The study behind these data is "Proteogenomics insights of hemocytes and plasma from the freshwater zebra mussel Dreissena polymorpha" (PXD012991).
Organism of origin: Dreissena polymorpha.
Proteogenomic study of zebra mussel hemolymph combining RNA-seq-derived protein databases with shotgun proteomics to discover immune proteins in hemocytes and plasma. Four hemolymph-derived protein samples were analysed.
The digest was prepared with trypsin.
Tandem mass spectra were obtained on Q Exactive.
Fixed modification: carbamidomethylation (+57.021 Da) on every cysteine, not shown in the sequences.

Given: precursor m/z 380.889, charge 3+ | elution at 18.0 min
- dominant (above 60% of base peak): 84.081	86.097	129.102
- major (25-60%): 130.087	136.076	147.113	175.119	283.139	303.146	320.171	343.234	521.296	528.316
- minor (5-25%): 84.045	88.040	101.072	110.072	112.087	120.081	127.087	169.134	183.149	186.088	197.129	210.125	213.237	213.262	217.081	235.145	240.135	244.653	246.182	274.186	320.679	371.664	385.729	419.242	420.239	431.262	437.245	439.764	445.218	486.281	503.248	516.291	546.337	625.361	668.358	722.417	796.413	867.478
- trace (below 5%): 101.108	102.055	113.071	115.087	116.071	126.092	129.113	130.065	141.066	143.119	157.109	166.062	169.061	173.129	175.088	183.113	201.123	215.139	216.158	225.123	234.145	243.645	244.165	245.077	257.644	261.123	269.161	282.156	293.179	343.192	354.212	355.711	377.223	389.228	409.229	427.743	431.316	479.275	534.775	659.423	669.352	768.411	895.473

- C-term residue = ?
  Residue: lysine (K).

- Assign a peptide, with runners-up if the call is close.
  VYRPPPGQVK, near certain, 99%

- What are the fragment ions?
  [(84.045, "imm(Q-NH3)"), (84.081, "imm(K-NH3)"), (101.072, "imm(Q)"), (101.108, "imm(K)"), (112.087, "imm(R-NH3)"), (129.102, "y1-H2O"), (129.113, "imm(R)"), (130.087, "y1-NH3"), (136.076, "imm(Y)"), (147.113, "y1"), (210.125, "b3^2"), (235.145, "a2"), (246.182, "y2"), (283.139, "internal PGQ"), (419.242, "b3"), (431.262, "y4"), (439.764, "y8^2"), (516.291, "b4"), (521.296, "y9^2"), (528.316, "y5"), (625.361, "y6"), (722.417, "y7"), (867.478, "a8"), (895.473, "b8")]

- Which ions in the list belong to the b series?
  b3, b4 and b8.

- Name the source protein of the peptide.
  Regulator of G-protein signaling 7 (DPMN_034342, A0A9D4M6N8), residues 192 to 201.